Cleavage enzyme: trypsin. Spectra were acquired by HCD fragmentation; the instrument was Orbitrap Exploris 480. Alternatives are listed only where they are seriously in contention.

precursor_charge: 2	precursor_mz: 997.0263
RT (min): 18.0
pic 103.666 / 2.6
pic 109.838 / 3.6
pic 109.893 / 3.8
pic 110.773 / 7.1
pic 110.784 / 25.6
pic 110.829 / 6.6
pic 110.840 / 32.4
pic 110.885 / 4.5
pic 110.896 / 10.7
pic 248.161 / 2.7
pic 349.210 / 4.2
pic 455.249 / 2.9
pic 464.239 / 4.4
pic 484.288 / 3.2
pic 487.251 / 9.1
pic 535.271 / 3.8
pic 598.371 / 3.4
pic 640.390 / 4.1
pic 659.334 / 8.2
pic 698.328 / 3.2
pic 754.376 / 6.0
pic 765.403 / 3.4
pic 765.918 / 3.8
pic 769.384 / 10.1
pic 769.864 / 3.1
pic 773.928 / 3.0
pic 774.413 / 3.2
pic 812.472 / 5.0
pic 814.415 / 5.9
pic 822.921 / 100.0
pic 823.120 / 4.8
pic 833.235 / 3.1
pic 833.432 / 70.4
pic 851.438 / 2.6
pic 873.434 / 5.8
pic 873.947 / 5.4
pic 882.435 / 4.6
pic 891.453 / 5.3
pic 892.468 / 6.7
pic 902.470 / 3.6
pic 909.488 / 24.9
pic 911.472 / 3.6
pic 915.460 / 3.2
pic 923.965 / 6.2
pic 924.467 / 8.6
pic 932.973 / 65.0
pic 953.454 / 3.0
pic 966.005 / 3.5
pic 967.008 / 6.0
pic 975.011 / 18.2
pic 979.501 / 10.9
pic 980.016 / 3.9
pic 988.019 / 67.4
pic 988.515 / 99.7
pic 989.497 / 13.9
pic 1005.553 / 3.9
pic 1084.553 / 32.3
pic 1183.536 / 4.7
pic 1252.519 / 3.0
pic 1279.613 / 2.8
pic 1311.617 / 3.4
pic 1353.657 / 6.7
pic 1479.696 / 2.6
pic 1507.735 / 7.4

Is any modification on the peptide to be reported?
No modification to report.

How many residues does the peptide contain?
The peptide is 18 residues long.

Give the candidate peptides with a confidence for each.
- IVDRRPGDITTAYADTTK - 99%

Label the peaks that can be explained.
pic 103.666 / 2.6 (n/a)
pic 109.838 / 3.6 (n/a)
pic 109.893 / 3.8 (n/a)
pic 110.773 / 7.1 (n/a)
pic 110.784 / 25.6 (n/a)
pic 110.829 / 6.6 (n/a)
pic 110.840 / 32.4 (n/a)
pic 110.885 / 4.5 (n/a)
pic 110.896 / 10.7 (n/a)
pic 248.161 / 2.7 (y2)
pic 349.210 / 4.2 (y3)
pic 455.249 / 2.9 (n/a)
pic 464.239 / 4.4 (y4)
pic 484.288 / 3.2 (b4)
pic 487.251 / 9.1 (n/a)
pic 535.271 / 3.8 (y5)
pic 598.371 / 3.4 (n/a)
pic 640.390 / 4.1 (b5)
pic 659.334 / 8.2 (n/a)
pic 698.328 / 3.2 (y6)
pic 754.376 / 6.0 (n/a)
pic 765.403 / 3.4 (b14(2+))
pic 765.918 / 3.8 (n/a)
pic 769.384 / 10.1 (y7)
pic 769.864 / 3.1 (n/a)
pic 773.928 / 3.0 (n/a)
pic 774.413 / 3.2 (n/a)
pic 812.472 / 5.0 (n/a)
pic 814.415 / 5.9 (b15-NH3(2+))
pic 822.921 / 100.0 (b15(2+))
pic 823.120 / 4.8 (n/a)
pic 833.235 / 3.1 (n/a)
pic 833.432 / 70.4 (y15(2+))
pic 851.438 / 2.6 (n/a)
pic 873.434 / 5.8 (b16(2+))
pic 873.947 / 5.4 (n/a)
pic 882.435 / 4.6 (y16-NH3(2+))
pic 891.453 / 5.3 (n/a)
pic 892.468 / 6.7 (b8-NH3)
pic 902.470 / 3.6 (n/a)
pic 909.488 / 24.9 (b8)
pic 911.472 / 3.6 (n/a)
pic 915.460 / 3.2 (b17-NH3(2+))
pic 923.965 / 6.2 (b17(2+))
pic 924.467 / 8.6 (b17(2+) isotope)
pic 932.973 / 65.0 (n/a)
pic 953.454 / 3.0 (y9-H2O)
pic 966.005 / 3.5 (n/a)
pic 967.008 / 6.0 (n/a)
pic 975.011 / 18.2 (n/a)
pic 979.501 / 10.9 (n/a)
pic 980.016 / 3.9 (n/a)
pic 988.019 / 67.4 (p-H2O(2+))
pic 988.515 / 99.7 (p-NH3(2+))
pic 989.497 / 13.9 (n/a)
pic 1005.553 / 3.9 (b9-NH3)
pic 1084.553 / 32.3 (y10)
pic 1183.536 / 4.7 (n/a)
pic 1252.519 / 3.0 (n/a)
pic 1279.613 / 2.8 (n/a)
pic 1311.617 / 3.4 (n/a)
pic 1353.657 / 6.7 (y13)
pic 1479.696 / 2.6 (n/a)
pic 1507.735 / 7.4 (n/a)